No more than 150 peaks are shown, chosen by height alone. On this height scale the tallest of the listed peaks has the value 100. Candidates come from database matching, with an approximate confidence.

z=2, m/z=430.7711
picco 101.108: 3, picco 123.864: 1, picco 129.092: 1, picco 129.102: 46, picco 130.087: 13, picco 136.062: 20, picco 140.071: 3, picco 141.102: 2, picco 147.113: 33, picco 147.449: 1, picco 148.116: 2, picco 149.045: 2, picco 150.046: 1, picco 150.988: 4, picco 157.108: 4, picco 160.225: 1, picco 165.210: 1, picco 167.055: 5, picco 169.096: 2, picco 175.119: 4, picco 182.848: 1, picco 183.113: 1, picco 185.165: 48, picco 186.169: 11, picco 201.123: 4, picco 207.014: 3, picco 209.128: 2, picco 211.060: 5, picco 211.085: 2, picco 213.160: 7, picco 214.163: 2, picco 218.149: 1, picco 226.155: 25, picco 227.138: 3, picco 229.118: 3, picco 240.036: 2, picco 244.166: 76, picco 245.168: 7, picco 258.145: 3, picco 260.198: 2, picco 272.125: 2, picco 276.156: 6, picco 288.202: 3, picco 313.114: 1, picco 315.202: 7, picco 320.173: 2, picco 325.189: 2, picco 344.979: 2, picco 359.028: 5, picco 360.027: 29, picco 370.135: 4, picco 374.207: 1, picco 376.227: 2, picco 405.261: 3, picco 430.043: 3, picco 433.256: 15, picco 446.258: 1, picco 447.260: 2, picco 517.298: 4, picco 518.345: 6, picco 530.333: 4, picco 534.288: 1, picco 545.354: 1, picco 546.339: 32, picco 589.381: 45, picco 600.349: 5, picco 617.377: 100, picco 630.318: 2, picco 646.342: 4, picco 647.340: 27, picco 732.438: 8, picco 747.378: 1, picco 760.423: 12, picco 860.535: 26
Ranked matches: {"RYILAPK": "confident, 99%"}
Formula: C41H69N11O9; Calculated monoisotopic mass: 859.5280 Da; Error: -0.4 ppm; Matched intensity: 62%; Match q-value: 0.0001; Protein: Large ribosomal subunit protein uL2 (rplB, P42919); Residues: 102-108; Protein's organism: Bacillus subtilis; Measured neutral mass: 859.528 Da; Order not fixed by the main ion series: R1-Y2
Ions assigned: 101.108 (imm K), 129.102 (y_1-H2O), 130.087 (y_1-NH3), 141.102 (int(AP-CO)), 147.113 (y_1), 148.116 (y_1 13C), 169.096 (int(AP)), 226.155 (y_2-H2O), 227.138 (y_2-NH3), 244.166 (y_2), 245.168 (y_2 13C), 315.202 (y_3), 320.173 (b_2), 405.261 (a_3), 433.256 (b_3), 518.345 (a_4), 546.339 (b_4), 589.381 (a_5), 600.349 (b_5-NH3), 617.377 (b_5), 860.535 (precursor)

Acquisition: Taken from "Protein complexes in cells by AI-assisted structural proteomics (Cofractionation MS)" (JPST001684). The origin of the sample is Bacillus subtilis subsp. subtilis str. 168. Experimental condition: strain: 168. The peptides result from digestion with trypsin. The experiment used Q Exactive as its mass spectrometer.